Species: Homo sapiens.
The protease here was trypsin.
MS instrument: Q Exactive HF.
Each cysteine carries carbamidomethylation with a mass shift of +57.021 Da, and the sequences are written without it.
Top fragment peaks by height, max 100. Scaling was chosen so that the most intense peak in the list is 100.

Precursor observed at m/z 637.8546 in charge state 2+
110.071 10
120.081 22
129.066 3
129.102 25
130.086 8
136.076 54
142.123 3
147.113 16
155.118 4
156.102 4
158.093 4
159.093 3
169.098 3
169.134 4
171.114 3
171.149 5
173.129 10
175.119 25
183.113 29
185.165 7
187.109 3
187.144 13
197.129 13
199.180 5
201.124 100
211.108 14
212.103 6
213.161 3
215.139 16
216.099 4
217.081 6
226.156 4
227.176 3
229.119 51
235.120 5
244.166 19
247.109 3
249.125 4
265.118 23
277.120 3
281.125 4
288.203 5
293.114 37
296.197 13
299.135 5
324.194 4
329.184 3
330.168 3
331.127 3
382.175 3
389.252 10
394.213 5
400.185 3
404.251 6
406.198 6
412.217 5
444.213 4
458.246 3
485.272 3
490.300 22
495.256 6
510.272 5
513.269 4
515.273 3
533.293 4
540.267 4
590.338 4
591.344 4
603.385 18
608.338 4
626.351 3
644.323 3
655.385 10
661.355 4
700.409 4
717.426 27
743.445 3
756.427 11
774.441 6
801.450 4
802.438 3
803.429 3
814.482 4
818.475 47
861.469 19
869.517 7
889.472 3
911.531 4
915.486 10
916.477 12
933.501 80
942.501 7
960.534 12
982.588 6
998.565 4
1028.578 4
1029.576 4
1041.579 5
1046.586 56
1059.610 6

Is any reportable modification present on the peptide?
No, nothing to report.

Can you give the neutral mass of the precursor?
1273.695 Da, from (m/z − 1.00728) × 2.

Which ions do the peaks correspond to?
[(158.09, "y1-NH3"), (175.12, "y1"), (185.17, "int VI-CO"), (187.14, "int LT-CO"), (197.13, "int LT-H2O"), (201.12, "a2"), (211.11, "b2-H2O"), (213.16, "int VI"), (215.14, "int LT"), (216.10, "int TN"), (217.08, "int DT"), (229.12, "b2"), (288.20, "y2"), (324.19, "b3-H2O"), (329.18, "int TNL"), (330.17, "int IDT"), (331.13, "int DTN"), (389.25, "y3"), (444.21, "int IDTN"), (458.25, "y8-H2O²⁺"), (490.30, "y4"), (540.27, "b5-H2O"), (603.39, "y5"), (717.43, "y6"), (801.45, "y7-NH3"), (818.48, "y7"), (915.49, "y8-H2O"), (916.48, "y8-NH3"), (933.50, "y8"), (1028.58, "y9-H2O"), (1029.58, "y9-H2O M+1"), (1046.59, "y9")]

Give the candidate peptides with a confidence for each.
EVIDTNLTTLR
Match confidence: 0.99
Alternative assignments: n/a

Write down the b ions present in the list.
b2.

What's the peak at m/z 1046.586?
m/z 1046.586 represents y9, namely the last 9 residues (IDTNLTTLR), charge 1+.

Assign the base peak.
m/z 201.124 is a2: the first 2 residues (EV), charge 1+, minus CO.